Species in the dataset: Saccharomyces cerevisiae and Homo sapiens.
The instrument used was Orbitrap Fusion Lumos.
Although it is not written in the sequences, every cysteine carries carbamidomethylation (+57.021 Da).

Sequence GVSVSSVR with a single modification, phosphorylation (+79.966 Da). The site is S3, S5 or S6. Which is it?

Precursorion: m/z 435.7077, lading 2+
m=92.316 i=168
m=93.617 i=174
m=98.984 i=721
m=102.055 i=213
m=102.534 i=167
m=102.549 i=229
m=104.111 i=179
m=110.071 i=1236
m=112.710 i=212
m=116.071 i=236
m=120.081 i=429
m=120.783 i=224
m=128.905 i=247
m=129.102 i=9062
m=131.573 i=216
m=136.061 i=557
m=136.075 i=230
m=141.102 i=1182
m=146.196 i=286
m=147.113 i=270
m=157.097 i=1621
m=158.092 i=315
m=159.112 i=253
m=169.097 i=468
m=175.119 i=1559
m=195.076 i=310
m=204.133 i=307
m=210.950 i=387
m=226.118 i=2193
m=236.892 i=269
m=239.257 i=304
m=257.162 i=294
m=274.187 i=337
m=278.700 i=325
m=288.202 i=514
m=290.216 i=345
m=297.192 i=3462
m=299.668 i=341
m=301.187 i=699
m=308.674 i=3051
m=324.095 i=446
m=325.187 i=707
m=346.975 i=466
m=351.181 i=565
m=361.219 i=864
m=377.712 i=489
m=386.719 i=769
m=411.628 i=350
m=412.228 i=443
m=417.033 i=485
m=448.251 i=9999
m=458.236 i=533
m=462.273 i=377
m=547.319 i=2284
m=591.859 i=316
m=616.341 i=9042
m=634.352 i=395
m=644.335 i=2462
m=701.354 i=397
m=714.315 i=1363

The site that agrees with b3 at 324.095, y4 at 448.251 and y5 at 547.319 is S3 and not S5. Compatible with y3 at 361.219, y4 at 448.251 and y5 at 547.319: S3. Not compatible: S6. S3 carries the modification: GVS(ph)VSSVR.

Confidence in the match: 0.99
Labelled peaks:
ion	m/z
a2	129.102
b2	157.097
y1-NH3	158.092
y1	175.119
b3-H3PO4	226.118
y2-NH3	257.162
y2	274.187
y6-H3PO4^2	308.674
b3	324.095
b4-H3PO4	325.187
y3	361.219
parent-H3PO4^2	386.719
y4	448.251
y5	547.319
y6-H3PO4	616.341
y6	714.315